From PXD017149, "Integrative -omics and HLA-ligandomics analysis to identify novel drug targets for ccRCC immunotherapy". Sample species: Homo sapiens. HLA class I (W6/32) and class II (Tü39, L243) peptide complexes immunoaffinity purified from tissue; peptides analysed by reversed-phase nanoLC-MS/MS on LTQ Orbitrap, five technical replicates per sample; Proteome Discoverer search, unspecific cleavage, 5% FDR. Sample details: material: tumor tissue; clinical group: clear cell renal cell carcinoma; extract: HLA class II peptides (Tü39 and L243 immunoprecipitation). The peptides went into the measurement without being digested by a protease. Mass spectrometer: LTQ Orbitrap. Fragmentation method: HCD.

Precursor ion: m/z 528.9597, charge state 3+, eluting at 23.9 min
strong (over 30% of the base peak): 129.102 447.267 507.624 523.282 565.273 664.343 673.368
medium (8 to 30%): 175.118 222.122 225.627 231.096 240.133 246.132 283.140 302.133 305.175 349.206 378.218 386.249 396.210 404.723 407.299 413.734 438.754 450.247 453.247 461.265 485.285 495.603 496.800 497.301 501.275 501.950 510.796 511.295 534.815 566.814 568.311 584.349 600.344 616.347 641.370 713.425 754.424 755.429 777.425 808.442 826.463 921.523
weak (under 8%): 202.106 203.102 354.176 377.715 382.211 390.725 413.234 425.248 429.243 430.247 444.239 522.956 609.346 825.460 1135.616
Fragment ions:
y1	175.12
y3	450.25
y3^2	225.63
y4	565.27
y4^2	283.14
y5	664.34
y6	777.43
y9^2	566.81
y10^2	616.35
y11^2	673.37
b2	240.13
b3	354.18
b4	453.25
b5	609.35
b5^2	305.18
b7	808.44
b7^2	404.72
b8	921.52
b8^2	461.27
b9^2	510.80
b10	1135.62
b10^2	568.31
y3-64	386.25
y4-64	501.28
y5-64	600.34
y6-64	713.43
y7-18^2	444.24
y9-64^2	534.82
y10-64^2	584.35
y11-64^2	641.37
b2-18	222.12
b7-17^2	396.21
a4	425.25
parent-64^3	507.62
parent-18^3	522.96
parent-17^3	523.28
b9^2 iso1	511.30
Ranking:
  (pyro)-QKNVRAQLVDM(ox)KR [confident, 99%]
PTMs: cyclisation to pyroglutamate on the N-terminus and oxidation on M11; Matched intensity: 69%; Measured neutral mass: 1583.857 Da; Order not fixed by the main ion series: Q1-K2, A6-Q7, M11-K12